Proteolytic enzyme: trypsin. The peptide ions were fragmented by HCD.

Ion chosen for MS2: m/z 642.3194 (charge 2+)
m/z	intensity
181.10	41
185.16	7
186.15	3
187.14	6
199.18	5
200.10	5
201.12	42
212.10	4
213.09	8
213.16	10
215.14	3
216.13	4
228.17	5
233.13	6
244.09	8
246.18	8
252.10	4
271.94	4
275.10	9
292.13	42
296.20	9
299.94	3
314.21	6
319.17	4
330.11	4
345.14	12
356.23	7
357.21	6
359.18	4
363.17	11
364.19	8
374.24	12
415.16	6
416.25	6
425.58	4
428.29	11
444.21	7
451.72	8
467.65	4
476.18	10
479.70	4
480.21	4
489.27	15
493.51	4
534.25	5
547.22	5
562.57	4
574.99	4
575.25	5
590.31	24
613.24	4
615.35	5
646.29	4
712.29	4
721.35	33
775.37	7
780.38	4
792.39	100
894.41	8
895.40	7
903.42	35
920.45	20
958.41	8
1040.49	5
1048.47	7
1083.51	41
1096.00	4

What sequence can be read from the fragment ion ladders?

Precursor at m/z 642.3194 and 2+, hence neutral mass 1282.624 Da.

y series | from C-terminus | start H2O + H+ (19.018):
y2 246.18: +227.16 = possibly K + V
y3 374.24: +128.06 = Q
y4 489.27: +115.03 = D
y5 590.31: +101.04 = T
y6 721.35: +131.04 = M
y7 792.39: +71.04 = A
y8 920.45: +128.06 = Q
y9 1083.51: +163.06 = Y
Going from the last y ion to the whole peptide (MH+): 200.12 = possibly L/I + S, or T + V

b fragments, read from the N-terminus, starting with one proton (1.007):
b2 201.12: +200.11 = possibly L/I + S, or T + V
b3 364.19: +163.07 = Y

Together the steps give [200.11]YQAMTDQ[227.16], with each open stretch written as its mass.

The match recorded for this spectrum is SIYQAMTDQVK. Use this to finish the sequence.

The gap of 200.11 is SI, calculated 200.116.
The gap of 227.16 is VK, calculated 227.163.
The whole peptide comes to 1282.623 Da, against 1282.624 measured.

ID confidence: 99%
Marked peaks:
ion	m/z
int QA	200.10
b2	201.12
y2-H2O	228.17
int DQ	244.09
y2	246.18
int YQ	292.13
int TDQ	345.14
y3-H2O	356.23
y3-NH3	357.21
int YQA	363.17
b3	364.19
y3	374.24
int TDQV	444.21
y8-H2O(2+)	451.72
int MTDQ	476.18
y4	489.27
y5	590.31
y6	721.35
y7-NH3	775.37
y7	792.39
y8-NH3	903.42
y8	920.45
y9	1083.51